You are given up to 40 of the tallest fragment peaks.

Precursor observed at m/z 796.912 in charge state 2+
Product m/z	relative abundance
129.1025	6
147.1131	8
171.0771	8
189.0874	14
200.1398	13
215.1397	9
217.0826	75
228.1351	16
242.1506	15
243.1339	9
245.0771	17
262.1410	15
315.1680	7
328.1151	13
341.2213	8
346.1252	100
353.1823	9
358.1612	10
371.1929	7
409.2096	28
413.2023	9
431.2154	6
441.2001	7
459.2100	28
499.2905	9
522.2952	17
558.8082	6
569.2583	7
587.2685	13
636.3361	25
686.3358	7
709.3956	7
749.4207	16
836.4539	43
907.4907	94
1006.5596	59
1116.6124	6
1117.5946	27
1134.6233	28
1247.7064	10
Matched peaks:
* 147.1131 = y1
* 262.1410 = y2
* 409.2096 = y3
* 522.2952 = y4
* 636.3361 = y5
* 749.4207 = y6
* 836.4539 = y7
* 907.4907 = y8
* 1006.5596 = y9
* 1134.6233 = y10
* 1247.7064 = y11
* 217.0826 = b2
* 346.1252 = b3
* 459.2100 = b4
* 587.2685 = b5
* 686.3358 = b6
* 129.1025 = y1-H2O
* 1116.6124 = y10-H2O
* 1117.5946 = y10-NH3
* 558.8082 = y10-H2O++
* 328.1151 = b3-H2O
* 441.2001 = b4-H2O
* 569.2583 = b5-H2O
* 189.0874 = a2
* 431.2154 = a4
* 200.1398 = int QV-CO
* 215.1397 = int EL-CO
* 228.1351 = int QV
* 242.1506 = int LQ
* 243.1339 = int EL
* 245.0771 = int DE
* 315.1680 = int SLN
* 341.2213 = int LQV
* 353.1823 = int ELQ-H2O
* 358.1612 = int DEL
* 371.1929 = int ELQ
Leading candidate: TDELQVASLNLFDK
Posterior probability: 0.99
Lower-ranked matches: none close
Theoretical neutral mass: 1591.8094 Da; Backbone bonds with an ion: 12 of 13; Source protein: Iron-sulfur cluster biogenesis chaperone, mitochondrial (FUG_LOCUS356128, A0A2H3G1T1); Position in protein: 634-647; Neutral mass: 1591.809 Da; Residues the ladder does not order: T1-D2

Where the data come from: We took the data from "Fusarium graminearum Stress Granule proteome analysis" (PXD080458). Source organism: Fusarium graminearum. Sample details: extract: stress granule-enriched fraction. Protease used: trypsin. MS/MS acquired on Q Exactive.